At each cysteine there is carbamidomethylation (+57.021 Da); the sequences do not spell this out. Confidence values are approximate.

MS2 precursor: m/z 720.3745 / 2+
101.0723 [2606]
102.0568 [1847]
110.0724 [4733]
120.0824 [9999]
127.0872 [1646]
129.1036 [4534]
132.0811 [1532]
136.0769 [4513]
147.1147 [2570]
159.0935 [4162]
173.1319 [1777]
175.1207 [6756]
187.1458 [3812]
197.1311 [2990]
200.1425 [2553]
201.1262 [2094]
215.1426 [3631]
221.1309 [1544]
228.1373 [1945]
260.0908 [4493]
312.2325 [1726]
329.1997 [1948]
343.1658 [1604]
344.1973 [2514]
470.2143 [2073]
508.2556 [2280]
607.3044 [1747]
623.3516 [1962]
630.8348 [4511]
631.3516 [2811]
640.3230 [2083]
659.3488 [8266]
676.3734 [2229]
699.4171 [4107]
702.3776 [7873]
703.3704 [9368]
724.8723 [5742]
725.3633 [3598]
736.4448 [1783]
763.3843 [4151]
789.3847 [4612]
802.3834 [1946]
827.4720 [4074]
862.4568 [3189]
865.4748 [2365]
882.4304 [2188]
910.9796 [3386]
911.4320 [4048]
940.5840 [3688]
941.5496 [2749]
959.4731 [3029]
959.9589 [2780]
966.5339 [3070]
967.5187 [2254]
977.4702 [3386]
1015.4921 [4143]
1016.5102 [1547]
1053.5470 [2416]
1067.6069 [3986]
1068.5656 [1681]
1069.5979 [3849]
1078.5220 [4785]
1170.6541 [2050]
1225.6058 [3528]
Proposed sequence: ITFTDVSEQLMR, probability 99%
Modifications: none
Formula: C62H102N16O21S
Precursor mass error: +15.2 ppm
Explained intensity: 30%
Bond coverage: 6 of 11
Source protein: Zinc finger protein 148 (ZNF148, Q9UQR1)
Taxon: Homo sapiens
Measured neutral mass: 1438.734 Da
Termini: one end was not made by the enzyme
Residues the ladder does not order: I1-T2, S7-M11
Peak annotations:
101.0723 [2606] = imm(Q)
102.0568 [1847] = imm(E)
110.0724 [4733] = unknown
120.0824 [9999] = imm(F)
127.0872 [1646] = unknown
129.1036 [4534] = unknown
132.0811 [1532] = unknown
136.0769 [4513] = unknown
147.1147 [2570] = unknown
159.0935 [4162] = unknown
173.1319 [1777] = unknown
175.1207 [6756] = y1
187.1458 [3812] = a2
197.1311 [2990] = b2-H2O
200.1425 [2553] = unknown
201.1262 [2094] = unknown
215.1426 [3631] = b2
221.1309 [1544] = unknown
228.1373 [1945] = unknown
260.0908 [4493] = unknown
312.2325 [1726] = unknown
329.1997 [1948] = unknown
343.1658 [1604] = unknown
344.1973 [2514] = b3-H2O
470.2143 [2073] = unknown
508.2556 [2280] = unknown
607.3044 [1747] = unknown
623.3516 [1962] = unknown
630.8348 [4511] = unknown
631.3516 [2811] = unknown
640.3230 [2083] = unknown
659.3488 [8266] = b6-H2O
676.3734 [2229] = unknown
699.4171 [4107] = unknown
702.3776 [7873] = unknown
703.3704 [9368] = unknown
724.8723 [5742] = unknown
725.3633 [3598] = unknown
736.4448 [1783] = unknown
763.3843 [4151] = y6
789.3847 [4612] = unknown
802.3834 [1946] = unknown
827.4720 [4074] = unknown
862.4568 [3189] = y7
865.4748 [2365] = unknown
882.4304 [2188] = unknown
910.9796 [3386] = unknown
911.4320 [4048] = unknown
940.5840 [3688] = unknown
941.5496 [2749] = unknown
959.4731 [3029] = y8-H2O
959.9589 [2780] = unknown
966.5339 [3070] = unknown
967.5187 [2254] = unknown
977.4702 [3386] = y8
1015.4921 [4143] = unknown
1016.5102 [1547] = unknown
1053.5470 [2416] = unknown
1067.6069 [3986] = unknown
1068.5656 [1681] = unknown
1069.5979 [3849] = unknown
1078.5220 [4785] = y9
1170.6541 [2050] = unknown
1225.6058 [3528] = y10

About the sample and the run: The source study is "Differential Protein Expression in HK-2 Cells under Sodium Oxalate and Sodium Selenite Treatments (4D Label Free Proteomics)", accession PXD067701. Organism(s): Homo sapiens. Recorded for this sample: strain: HK-2; material: cells. Protein cleavage by trypsin. Setup: Q Exactive, HCD.